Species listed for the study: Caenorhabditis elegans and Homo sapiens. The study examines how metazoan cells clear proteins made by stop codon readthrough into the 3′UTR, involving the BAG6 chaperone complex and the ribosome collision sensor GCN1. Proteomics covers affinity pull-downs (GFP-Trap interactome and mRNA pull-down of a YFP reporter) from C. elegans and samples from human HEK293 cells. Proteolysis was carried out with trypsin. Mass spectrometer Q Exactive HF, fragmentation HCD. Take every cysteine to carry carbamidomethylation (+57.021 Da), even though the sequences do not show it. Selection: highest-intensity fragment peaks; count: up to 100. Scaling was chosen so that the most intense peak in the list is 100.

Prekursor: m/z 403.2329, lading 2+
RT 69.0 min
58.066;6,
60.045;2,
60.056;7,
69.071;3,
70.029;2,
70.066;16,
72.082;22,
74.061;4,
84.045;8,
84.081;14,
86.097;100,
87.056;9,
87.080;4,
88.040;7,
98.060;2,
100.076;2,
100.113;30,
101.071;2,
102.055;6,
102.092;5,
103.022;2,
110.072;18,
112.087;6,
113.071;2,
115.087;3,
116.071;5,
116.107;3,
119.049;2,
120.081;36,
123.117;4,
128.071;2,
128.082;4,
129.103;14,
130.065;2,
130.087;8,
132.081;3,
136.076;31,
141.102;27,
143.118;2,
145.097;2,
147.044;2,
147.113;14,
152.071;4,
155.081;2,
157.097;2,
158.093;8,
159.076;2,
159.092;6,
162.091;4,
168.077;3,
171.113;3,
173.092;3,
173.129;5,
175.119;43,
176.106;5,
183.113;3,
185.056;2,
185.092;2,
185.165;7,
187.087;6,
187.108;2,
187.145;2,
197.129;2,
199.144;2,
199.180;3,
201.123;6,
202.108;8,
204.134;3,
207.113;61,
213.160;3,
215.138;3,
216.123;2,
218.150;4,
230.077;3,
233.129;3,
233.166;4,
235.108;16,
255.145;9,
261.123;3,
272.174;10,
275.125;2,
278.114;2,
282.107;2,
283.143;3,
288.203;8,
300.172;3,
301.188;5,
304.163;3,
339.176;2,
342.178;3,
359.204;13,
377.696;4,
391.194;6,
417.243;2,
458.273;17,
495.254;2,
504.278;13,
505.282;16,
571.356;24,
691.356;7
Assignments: 175.119 = y1 +R, 272.174 = y2 +P, 359.204 = y3 +S, 458.273 = y4 +V, 571.356 = y5 +L, 235.108 = b2 +SF, 158.093 = y1-NH3, 255.145 = y2-NH3, 342.178 = y3-NH3, 60.045 = a1, 207.113 = a2, 157.097 = int(SP-CO), 185.092 = int(SP), 185.165 = int(LV-CO), 187.108 = int(VS), 213.160 = int(LV), 70.066 = P immonium, 72.082 = V immonium, 86.097 = L/I immonium, 112.087 = R-NH3 immonium, 120.081 = F immonium
Leading candidate: SFLVSPR
Probability correct: 0.95
Molecular formula: C37H60N10O10 | Calculated mass: 804.4494 Da | Mass error: +2.3 ppm | Backbone bonds with an ion: 5 of 6 | Source protein: Nuclear RNA export factor 1 (nxf-1, Q9XVS7) | Precursor neutral mass: 804.451 Da